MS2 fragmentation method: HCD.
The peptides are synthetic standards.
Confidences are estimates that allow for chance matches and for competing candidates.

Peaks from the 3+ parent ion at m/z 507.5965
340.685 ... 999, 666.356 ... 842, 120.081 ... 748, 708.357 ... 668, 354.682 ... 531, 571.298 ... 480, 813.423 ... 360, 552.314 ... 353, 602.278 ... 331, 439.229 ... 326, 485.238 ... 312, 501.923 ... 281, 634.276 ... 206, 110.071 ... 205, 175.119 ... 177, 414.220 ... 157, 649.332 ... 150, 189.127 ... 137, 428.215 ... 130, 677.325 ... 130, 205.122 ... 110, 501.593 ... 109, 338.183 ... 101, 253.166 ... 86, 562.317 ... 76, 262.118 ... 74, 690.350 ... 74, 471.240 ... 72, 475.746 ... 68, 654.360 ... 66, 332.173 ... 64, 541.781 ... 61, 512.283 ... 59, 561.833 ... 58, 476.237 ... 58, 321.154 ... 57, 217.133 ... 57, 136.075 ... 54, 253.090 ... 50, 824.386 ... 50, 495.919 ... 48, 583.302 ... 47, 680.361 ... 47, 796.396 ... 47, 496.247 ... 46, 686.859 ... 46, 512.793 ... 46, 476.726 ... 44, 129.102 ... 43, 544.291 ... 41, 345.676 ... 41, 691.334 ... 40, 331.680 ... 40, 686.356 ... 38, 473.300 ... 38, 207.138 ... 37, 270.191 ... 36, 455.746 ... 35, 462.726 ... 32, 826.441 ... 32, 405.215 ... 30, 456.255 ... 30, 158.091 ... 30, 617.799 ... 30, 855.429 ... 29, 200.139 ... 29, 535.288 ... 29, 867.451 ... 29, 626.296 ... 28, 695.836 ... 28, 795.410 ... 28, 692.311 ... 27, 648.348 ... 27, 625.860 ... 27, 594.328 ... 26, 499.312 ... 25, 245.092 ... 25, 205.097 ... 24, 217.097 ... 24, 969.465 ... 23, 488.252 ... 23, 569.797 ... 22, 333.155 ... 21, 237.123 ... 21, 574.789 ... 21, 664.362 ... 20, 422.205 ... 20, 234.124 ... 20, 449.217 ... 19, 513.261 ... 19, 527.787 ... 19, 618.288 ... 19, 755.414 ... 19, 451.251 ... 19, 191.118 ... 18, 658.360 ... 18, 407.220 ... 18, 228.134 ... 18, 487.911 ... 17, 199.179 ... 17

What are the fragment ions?
| m/z | ion |
|---|---|
| 175.119 | y1 +R |
| 338.183 | y2 +Y |
| 439.229 | y3 +T |
| 552.314 | y4 +L |
| 666.356 | y5 +N |
| 813.423 | y6 +F |
| 407.220 | y6^2 |
| 475.746 | y7^2 +H |
| 626.296 | y9^2 +WD |
| 270.191 | b2 +LR |
| 571.298 | b4 +WD |
| 708.357 | b5 +H |
| 354.682 | b5^2 |
| 855.429 | b6 +F |
| 428.215 | b6^2 |
| 969.465 | b7 +N |
| 485.238 | b7^2 |
| 541.781 | b8^2 +L |
| 158.091 | y1-NH3 |
| 321.154 | y2-NH3 |
| 422.205 | y3-NH3 |
| 535.288 | y4-NH3 |
| 648.348 | y5-H2O |
| 649.332 | y5-NH3 |
| 795.410 | y6-H2O |
| 796.396 | y6-NH3 |
| 695.836 | y10-NH3^2 |
| 253.166 | b2-NH3 |
| 690.350 | b5-H2O |
| 691.334 | b5-NH3 |
| 345.676 | b5-H2O^2 |
| 476.237 | b7-H2O^2 |
| 476.726 | b7-NH3^2 |
| 583.302 | b9-H2O^2 |
| 680.361 | a5 |
| 501.593 | precursor-H2O^3 |
| 501.923 | precursor-NH3^3 |
| 200.139 | NL-CO internal |
| 228.134 | NL internal |
| 234.124 | FN-CO internal |
| 262.118 | FN internal |
| 110.071 | immonium H |
| 120.081 | immonium F |
| 136.075 | immonium Y |

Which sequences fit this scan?
LRWDHFNLTYR
Confidence in the match: firm

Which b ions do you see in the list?
b2, b4, b5, b6, b7 and b8.